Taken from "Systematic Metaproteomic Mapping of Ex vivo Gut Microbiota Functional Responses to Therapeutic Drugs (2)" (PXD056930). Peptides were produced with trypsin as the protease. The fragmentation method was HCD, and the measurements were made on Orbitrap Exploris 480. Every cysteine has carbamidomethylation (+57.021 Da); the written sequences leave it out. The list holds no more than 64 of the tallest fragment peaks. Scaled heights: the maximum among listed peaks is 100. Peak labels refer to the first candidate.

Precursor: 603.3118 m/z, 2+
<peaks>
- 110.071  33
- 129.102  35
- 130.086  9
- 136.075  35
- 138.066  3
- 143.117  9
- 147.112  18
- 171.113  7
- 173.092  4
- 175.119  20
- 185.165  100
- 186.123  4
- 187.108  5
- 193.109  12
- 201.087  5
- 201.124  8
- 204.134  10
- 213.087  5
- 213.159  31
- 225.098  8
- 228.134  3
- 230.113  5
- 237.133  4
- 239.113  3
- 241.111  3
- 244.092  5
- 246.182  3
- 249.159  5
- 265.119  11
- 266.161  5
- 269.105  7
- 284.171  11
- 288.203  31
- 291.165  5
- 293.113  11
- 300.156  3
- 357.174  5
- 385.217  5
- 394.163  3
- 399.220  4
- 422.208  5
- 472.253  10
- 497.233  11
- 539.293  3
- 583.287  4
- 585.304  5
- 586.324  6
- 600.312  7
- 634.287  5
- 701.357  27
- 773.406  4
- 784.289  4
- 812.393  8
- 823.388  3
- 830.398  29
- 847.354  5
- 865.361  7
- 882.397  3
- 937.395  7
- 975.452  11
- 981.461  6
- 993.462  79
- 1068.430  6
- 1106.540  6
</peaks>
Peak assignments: 147.112 y1, 284.171 y2, 385.217 y3, 472.253 y4, 600.312 y5, 701.357 y6, 830.398 y7, 993.462 y8, 497.233 y8 2+, 1106.540 y9, 213.159 b2, 129.102 y1-H2O, 130.086 y1-NH3, 266.161 y2-H2O, 583.287 y5-NH3, 812.393 y7-H2O, 975.452 y8-H2O, 185.165 a2, 230.113 int(TQ), 239.113 int(TH), 265.119 int(YE-CO), 293.113 int(YE), 110.071 H immonium, 136.075 Y immonium
Hits:
#1 VIYETQSTHK (prob. 99%)
Modified residues: none
Monoisotopic mass: 1204.6088 Da
Mass error: +0.2 ppm
Explained intensity: 67%
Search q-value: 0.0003
Observed mass: 1204.609 Da